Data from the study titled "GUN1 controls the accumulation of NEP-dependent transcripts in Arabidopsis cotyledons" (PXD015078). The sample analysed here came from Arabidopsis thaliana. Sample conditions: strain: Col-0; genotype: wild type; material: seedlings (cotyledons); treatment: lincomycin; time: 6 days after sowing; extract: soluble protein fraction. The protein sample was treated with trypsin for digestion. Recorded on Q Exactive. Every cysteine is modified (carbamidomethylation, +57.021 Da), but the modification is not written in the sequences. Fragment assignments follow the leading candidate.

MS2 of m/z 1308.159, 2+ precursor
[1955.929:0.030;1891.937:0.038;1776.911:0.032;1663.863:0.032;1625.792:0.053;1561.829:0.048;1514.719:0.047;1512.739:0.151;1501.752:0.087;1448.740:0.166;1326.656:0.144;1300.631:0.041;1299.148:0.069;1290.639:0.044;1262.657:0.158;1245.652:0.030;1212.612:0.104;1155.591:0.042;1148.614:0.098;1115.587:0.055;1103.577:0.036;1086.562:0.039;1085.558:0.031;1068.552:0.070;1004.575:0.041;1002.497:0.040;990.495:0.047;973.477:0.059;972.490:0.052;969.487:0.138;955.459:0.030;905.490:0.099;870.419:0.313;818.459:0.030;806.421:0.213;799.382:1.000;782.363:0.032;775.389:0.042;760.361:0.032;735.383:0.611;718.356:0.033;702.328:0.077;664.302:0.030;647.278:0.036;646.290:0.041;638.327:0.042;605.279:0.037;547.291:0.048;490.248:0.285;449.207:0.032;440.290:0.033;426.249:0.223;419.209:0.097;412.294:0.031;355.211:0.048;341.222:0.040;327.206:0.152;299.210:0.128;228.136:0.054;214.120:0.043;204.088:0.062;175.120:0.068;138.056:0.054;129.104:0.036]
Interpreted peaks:
- y1, 175.120
- int(GGV), 214.120
- b3, 228.136
- a4, 299.210
- b4, 327.206
- y3-CH4SO, 355.211
- a5, 412.294
- y3, 419.209
- y4-CH4SO, 426.249
- b5, 440.290
- int(IGYD), 449.207
- y4, 490.248
- y5, 605.279
- y6-CH4SO, 638.327
- y6, 702.328
- y7-CH4SO, 735.383
- y7-NH3, 782.363
- y7, 799.382
- y8-CH4SO, 806.421
- y8, 870.419
- y9-CH4SO, 905.490
- y9, 969.487
- b10-H2O, 972.490
- b10-NH3, 973.477
- b10, 990.495
- y10, 1068.552
- b11-NH3, 1086.562
- b11, 1103.577
- y12-CH4SO, 1148.614
- y11, 1155.591
- y12, 1212.612
- y13-CH4SO, 1262.657
- prec-H2O++, 1299.148
- y13, 1326.656
- y14-CH4SO, 1448.740
- y14, 1512.739
- y15-CH4SO, 1561.829
- y17-CH4SO, 1776.911
- y18-CH4SO, 1891.937
- y18, 1955.929
Plausible peptides:
1. IGGVIGYDNTLWNGSVVAPPDAPM[Oxidation]R (confident)
Mods: oxidation on M24
Formula: C116H179N31O36S
Monoisotopic mass: 2614.2850 Da
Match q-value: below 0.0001
Neutral mass: 2614.303 Da